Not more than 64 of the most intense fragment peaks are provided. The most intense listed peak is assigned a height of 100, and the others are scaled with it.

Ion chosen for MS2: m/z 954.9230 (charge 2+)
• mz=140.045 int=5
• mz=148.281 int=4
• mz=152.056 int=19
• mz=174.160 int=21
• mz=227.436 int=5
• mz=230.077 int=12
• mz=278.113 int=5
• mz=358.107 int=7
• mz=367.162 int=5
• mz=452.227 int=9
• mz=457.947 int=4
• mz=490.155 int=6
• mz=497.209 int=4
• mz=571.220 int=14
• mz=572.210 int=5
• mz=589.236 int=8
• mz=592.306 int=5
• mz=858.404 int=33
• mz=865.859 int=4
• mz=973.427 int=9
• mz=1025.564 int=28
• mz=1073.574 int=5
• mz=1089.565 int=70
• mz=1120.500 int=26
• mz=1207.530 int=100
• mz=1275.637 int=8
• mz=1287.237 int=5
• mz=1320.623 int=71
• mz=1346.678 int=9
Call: EMDNVISFDGSYVNYR, 0.90
Modifications: none
Formula: C83H121N21O29S
Theoretical neutral mass: 1907.8360 Da
Precursor error: -2.4 ppm
Cleavages seen: 7 of 15
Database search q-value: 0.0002
Neutral mass: 1907.831 Da
Order not fixed by the main ion series: E1-N4, G10-V13, N14-R16
Fragment annotation: 1207.530 is y10, 1320.623 is y11, 858.404 is y7, 1120.500 is y9, 571.220 is b5-H2O, 230.077 is DN internal, 452.227 is y3, 973.427 is y8, 589.236 is b5, 358.107 is b3-H2O, 490.155 is b4, 572.210 is b5-NH3, 278.113 is NY internal

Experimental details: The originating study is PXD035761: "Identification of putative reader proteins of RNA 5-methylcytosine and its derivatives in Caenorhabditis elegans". Sample source (organism): Caenorhabditis elegans. Experimental condition: material: whole worm lysate, RNA bait pulldown; time: gravid adult; medium: NGM plates with E. coli HB101. The digesting enzyme was trypsin. Spectra from Q Exactive. The peak lists were processed by MaxQuant, which moves fragments of known charge to their 1+ m/z.